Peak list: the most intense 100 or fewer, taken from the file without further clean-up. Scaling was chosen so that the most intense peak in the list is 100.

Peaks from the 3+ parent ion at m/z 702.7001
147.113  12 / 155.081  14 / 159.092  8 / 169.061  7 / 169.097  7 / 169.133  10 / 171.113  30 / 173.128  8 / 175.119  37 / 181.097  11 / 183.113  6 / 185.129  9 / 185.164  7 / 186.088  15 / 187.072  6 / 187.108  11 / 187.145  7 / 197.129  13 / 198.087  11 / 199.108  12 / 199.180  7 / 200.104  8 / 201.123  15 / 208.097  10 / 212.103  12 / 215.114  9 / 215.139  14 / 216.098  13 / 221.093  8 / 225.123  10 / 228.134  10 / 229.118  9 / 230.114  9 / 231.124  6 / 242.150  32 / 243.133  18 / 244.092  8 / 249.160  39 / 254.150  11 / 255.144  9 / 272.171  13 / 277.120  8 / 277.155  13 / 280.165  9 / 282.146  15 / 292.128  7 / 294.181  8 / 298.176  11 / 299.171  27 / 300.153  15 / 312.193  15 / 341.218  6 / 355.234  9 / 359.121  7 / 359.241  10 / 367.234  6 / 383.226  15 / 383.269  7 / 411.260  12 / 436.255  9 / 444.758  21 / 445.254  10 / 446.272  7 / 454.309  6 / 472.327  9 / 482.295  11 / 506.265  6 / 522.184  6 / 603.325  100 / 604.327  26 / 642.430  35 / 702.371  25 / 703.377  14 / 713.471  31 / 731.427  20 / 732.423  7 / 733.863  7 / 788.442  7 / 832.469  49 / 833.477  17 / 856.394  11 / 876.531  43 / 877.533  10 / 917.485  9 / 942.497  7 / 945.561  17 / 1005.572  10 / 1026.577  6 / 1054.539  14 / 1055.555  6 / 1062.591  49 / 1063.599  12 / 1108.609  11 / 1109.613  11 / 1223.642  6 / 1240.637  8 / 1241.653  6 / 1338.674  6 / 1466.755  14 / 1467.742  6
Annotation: [(175.119, "y1"), (272.171, "y2"), (506.265, "y4"), (603.325, "y5"), (731.427, "y6"), (832.469, "y7"), (945.561, "y8"), (1108.609, "y9"), (1223.642, "y10"), (1338.674, "y11"), (1466.755, "y13"), (733.863, "y13++"), (242.150, "b2"), (299.171, "b3"), (255.144, "y2-NH3"), (225.123, "b2-NH3"), (282.146, "b3-NH3"), (228.134, "int VGA"), (244.092, "int GAD"), (300.153, "int GLE"), (359.121, "int GADD"), (604.327, "y5 isotope"), (833.477, "y7 isotope"), (1109.613, "y9 isotope")]
Proposed sequence: IQGLEVGADDYITKPFSPR
Estimated probability: 99%
PTMs: none
Molecular formula: C95H148N24O30
Theoretical neutral mass: 2105.0793 Da
Mass error: -0.4 ppm
Backbone bonds with an ion: 13 of 18
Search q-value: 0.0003
Neutral mass: 2105.078 Da

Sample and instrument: Proteins were digested with trypsin. Mass spectrometer Q Exactive, fragmentation HCD.